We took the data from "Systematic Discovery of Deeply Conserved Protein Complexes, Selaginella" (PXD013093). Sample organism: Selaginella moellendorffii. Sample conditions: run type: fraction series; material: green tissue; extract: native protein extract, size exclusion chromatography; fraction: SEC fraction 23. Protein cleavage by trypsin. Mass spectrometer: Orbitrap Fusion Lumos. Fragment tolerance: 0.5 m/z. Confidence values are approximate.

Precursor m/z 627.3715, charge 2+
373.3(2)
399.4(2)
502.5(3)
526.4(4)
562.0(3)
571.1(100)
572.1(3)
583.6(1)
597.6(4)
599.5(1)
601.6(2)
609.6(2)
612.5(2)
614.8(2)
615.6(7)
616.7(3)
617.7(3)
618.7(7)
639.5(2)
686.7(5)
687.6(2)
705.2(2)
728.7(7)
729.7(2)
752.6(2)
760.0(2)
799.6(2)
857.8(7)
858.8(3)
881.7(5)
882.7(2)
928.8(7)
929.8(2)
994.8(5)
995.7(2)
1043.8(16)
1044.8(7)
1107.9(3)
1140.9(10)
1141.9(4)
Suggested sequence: IPDAEILEIIK
Reliability: 0.99
Competing matches: -
Modified residues: none | Share of listed intensity explained: 87% | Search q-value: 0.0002 | From protein: S-adenosylmethionine synthase (SELMODRAFT_139062, D8QRE3) | Residues: 328-338 | Protein's organism: Selaginella moellendorffii | Measured neutral mass: 1252.728 Da | Order not shown by the fragments: none
Identified fragments:
mz,ion
571.1,y10++
1043.8,y9+
1140.9,y10+
857.8,y7+
728.7,y6+
615.6,y5+
618.7,precursor-H2O++
928.8,y8+
1044.8,y9+ isotope
881.7,b8+
994.8,b9+
597.6,y5-H2O+
526.4,b5+
1141.9,y10+ isotope
502.5,y4+
858.8,y7+ isotope
616.7,y5+ isotope
1107.9,b10+
562.0,y10-H2O++
929.8,y8+ isotope
729.7,y6+ isotope
639.5,b6+
882.7,b8+ isotope
752.6,b7+
995.7,b9+ isotope